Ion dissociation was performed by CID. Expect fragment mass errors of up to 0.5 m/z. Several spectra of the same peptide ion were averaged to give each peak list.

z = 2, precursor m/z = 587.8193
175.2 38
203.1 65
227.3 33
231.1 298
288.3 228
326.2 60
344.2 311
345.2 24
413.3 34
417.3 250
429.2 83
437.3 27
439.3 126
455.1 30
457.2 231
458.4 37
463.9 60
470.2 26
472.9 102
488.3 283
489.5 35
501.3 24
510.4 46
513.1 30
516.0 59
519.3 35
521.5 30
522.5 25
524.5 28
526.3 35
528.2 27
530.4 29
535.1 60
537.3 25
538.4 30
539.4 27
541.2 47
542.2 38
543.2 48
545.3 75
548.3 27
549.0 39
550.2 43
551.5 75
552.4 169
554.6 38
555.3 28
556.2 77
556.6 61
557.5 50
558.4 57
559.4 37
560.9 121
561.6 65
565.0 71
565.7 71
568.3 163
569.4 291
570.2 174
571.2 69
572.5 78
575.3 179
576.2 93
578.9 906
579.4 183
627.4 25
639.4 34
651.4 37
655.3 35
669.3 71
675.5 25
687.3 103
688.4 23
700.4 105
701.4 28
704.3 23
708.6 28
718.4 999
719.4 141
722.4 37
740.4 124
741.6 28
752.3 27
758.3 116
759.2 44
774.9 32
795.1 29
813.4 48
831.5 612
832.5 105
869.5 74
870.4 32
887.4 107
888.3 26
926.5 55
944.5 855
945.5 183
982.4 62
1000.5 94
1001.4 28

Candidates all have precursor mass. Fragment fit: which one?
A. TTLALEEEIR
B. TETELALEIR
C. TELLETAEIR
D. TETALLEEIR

Option C.

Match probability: 99%
Fragment assignments: 175.2 -> y1 +R; 288.3 -> y2 +I; 417.3 -> y3 +E; 488.3 -> y4 +A; 718.4 -> y6 +ET; 831.5 -> y7 +L; 944.5 -> y8 +L; 472.9 -> y8++; 231.1 -> b2 +TE; 344.2 -> b3 +L; 457.2 -> b4 +L; 687.3 -> b6 +ET; 758.3 -> b7 +A; 887.4 -> b8 +E; 1000.5 -> b9 +I; 700.4 -> y6-H2O; 926.5 -> y8-H2O; 326.2 -> b3-H2O; 439.3 -> b4-H2O; 568.3 -> b5-H2O; 669.3 -> b6-H2O; 740.4 -> b7-H2O; 869.5 -> b8-H2O; 203.1 -> a2; 429.2 -> a4; 578.9 -> parent-H2O++; 458.4 -> b4 M+1; 688.4 -> b6 M+1; 719.4 -> y6 M+1; 741.6 -> b7-H2O M+1; 759.2 -> b7 M+1; 832.5 -> y7 M+1; 870.4 -> b8-H2O M+1; 888.3 -> b8 M+1; 945.5 -> y8 M+1; 1001.4 -> b9 M+1